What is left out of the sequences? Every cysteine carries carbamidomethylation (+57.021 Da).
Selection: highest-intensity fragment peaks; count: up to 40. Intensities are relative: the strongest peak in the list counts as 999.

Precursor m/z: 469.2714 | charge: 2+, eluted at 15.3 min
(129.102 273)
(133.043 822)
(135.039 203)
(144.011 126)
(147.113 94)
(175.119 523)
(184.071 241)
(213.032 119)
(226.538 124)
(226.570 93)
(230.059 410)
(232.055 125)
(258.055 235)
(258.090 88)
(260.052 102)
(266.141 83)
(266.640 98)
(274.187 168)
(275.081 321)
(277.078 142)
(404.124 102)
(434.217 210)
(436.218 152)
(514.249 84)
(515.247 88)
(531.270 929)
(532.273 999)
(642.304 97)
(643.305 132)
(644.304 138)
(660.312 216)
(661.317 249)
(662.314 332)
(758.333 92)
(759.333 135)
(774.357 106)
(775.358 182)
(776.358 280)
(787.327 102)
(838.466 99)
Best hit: VGKTYIEK
P(correct): 90%
Lower-ranked matches: none close
Mods: none
Chemical formula: C43H72N10O13
Monoisotopic mass: 936.5280 Da
Error: +0.2 ppm
Share of listed intensity explained: 17%
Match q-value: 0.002
Taxon: Fervidobacterium pennivorans
Measured neutral mass: 936.528 Da
Order taken from the database: G2-E7
Fragment assignments: a(2) at 129.102, y(1) at 147.113, b(5)-17(2+) at 266.640, b(5)-17 at 532.273, y(7) at 838.466

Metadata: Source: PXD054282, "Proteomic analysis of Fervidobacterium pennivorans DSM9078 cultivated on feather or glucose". Sample species: Fervidobacterium pennivorans DSM 9078. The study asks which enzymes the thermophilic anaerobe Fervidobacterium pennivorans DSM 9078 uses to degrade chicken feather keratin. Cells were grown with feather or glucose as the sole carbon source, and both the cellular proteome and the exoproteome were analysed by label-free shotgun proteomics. Sample details: strain: DSM 9078; genome: CP003260. Digestion: trypsin. The instrument used was Orbitrap Exploris 480.